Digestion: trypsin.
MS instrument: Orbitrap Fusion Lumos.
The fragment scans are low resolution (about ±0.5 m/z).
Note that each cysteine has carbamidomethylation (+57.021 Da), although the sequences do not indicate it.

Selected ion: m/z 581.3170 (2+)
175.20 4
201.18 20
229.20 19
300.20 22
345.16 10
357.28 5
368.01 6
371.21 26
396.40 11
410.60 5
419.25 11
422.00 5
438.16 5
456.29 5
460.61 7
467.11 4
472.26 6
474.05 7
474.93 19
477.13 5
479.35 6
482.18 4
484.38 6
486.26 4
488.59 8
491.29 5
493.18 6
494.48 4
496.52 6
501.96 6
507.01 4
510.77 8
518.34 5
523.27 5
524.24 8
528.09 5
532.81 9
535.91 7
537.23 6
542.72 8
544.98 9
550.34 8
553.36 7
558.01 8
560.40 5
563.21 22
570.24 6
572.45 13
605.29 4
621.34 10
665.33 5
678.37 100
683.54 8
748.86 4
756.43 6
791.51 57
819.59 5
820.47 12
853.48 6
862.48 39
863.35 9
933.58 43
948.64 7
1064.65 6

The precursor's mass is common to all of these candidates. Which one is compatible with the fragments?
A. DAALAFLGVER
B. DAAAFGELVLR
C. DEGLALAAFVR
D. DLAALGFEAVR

DLAALGFEAVR, labeled D. The matched b and y ions number 7 for A, 4 for B, 4 for C and 15 for D.

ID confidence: 99%
Identified fragments: 175.20 [y1+] | 201.18 [a2+] | 229.20 [b2+] | 300.20 [b3+] | 345.16 [y3+] | 371.21 [b4+] | 396.40 [y7++] | 484.38 [b5+] | 523.27 [b6-H2O+] | 524.24 [y10++ or b6-NH3+] | 572.45 [p-H2O++] | 621.34 [y5+] | 678.37 [y6+] | 791.51 [y7+] | 862.48 [y8+] | 863.35 [y8+ isotope] | 933.58 [y9+]